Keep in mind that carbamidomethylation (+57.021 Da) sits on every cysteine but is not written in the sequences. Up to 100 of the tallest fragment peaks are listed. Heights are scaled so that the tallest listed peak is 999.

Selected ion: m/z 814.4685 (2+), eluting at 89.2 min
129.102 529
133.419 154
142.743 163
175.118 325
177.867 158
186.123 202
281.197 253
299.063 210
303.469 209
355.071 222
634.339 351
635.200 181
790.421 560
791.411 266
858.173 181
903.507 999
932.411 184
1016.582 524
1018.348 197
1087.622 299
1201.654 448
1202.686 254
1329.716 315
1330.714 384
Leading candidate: GKLGANAILGVSMAVAR, probability 99%
Mods: none
Chemical formula: C70H126N22O20S
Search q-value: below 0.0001
Source protein: Enolase (eno, A0ABN3ZFQ3)
Location: 104-120
Neutral mass: 1626.922 Da
Residues the ladder does not order: G1-K2, G4-A5, G10-V11, S12-A16
Ions assigned: 175.118 is y_1; 634.339 is y_6; 790.421 is y_8; 903.507 is y_9; 1016.582 is y_10; 1087.622 is y_11; 1201.654 is y_12; 1329.716 is y_14; 186.123 is b_2; 281.197 is b_3-H2O; 1330.714 is y_14+i

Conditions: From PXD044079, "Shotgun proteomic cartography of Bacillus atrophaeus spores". The sample originates from Bacillus atrophaeus ATCC 9372. Sample conditions: strain: ATCC 9372; material: spores; extract: SDS-PAGE single band, trypsin digest. The digest was prepared with trypsin. Acquisition instrument: Q Exactive HF.